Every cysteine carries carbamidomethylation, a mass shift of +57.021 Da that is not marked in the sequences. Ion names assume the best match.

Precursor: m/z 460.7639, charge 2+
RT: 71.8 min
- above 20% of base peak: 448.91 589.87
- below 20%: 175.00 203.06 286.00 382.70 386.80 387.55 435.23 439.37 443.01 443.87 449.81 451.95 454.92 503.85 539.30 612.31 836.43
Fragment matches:
| m/z | ion |
|---|---|
| 175.00 | y(1) |
| 435.23 | y(3) |
Candidate peptides:
#1 TGDLVLFR - probable, 90%
Modifications: none
Theoretical neutral mass: 919.5127 Da
Error: +0.6 ppm
Explained intensity: 1%

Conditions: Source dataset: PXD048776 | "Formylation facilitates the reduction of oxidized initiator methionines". The origin of the sample is Escherichia coli. Conditions of this sample: method: C18 nanoLC, Orbitrap Fusion Lumos, positive mode, DDA CID. The sample was digested using trypsin. MS/MS fragmentation: CID. Fragment tolerance: 0.5 m/z.